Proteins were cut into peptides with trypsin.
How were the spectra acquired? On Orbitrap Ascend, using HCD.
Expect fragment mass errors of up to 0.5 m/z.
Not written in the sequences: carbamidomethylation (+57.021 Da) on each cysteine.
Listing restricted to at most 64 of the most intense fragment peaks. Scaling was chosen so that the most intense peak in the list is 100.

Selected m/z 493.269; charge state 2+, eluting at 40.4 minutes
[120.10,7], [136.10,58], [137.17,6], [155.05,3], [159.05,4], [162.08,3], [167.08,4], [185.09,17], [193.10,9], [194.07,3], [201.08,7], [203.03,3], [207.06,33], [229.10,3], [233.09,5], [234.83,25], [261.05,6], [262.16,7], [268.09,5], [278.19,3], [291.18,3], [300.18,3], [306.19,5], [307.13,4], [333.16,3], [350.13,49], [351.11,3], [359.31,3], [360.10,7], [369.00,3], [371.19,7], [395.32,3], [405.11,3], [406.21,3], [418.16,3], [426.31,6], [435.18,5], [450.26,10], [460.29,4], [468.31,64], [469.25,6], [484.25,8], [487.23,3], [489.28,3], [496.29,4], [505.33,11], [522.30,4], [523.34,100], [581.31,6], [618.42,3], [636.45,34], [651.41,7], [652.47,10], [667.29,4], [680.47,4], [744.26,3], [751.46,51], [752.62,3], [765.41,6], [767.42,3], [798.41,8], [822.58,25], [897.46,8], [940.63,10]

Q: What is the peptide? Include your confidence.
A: YADLPGIAR[Label:13C(6)15N(4)], 0.99

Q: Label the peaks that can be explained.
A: 185.09 = y1 | 207.06 = a2 | 262.16 = y5 2+ | 350.13 = b3 | 351.11 = b3 isotope | 426.31 = y4 | 484.25 = p-H2O 2+ | 505.33 = y5-H2O | 523.34 = y5 | 618.42 = y6-H2O | 636.45 = y6 | 751.46 = y7 | 752.62 = y7 isotope | 822.58 = y8